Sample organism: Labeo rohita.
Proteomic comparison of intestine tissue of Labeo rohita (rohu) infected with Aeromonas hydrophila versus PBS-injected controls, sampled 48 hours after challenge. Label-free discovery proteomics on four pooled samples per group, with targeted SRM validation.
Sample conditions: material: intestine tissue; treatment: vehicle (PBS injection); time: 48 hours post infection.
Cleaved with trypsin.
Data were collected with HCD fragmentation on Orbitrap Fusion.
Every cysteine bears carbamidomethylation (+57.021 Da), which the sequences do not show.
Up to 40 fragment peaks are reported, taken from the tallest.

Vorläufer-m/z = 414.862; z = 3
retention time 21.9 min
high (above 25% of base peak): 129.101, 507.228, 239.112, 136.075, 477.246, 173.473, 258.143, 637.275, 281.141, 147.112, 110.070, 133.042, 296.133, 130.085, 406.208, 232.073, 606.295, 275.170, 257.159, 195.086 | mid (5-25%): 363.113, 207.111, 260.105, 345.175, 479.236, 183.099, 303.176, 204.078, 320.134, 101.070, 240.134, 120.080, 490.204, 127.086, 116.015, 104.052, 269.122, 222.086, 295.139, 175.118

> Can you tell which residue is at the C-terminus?
Lysine, symbol K.

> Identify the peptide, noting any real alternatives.
THGPNVCAMQK
Estimated probability: 99%
Next best: n/a

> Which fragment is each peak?
101.070 (Q immonium), 104.052 (M immonium), 110.070 (H immonium), 129.101 (y1-18), 130.085 (y1-17), 133.042 (C(cam) immonium), 147.112 (y1), 195.086 (internal HG), 204.078 (internal CA-28), 232.073 (internal CA), 239.112 (b2), 257.159 (y2-18), 258.143 (y2-17), 260.105 (internal VC), 269.122 (internal GPN), 275.170 (y2), 295.139 (b6-17^2+), 296.133 (b3), 363.113 (internal CAM), 406.208 (y3), 477.246 (y4), 479.236 (a5), 490.204 (b5-17), 507.228 (b5), 606.295 (b6), 637.275 (y5)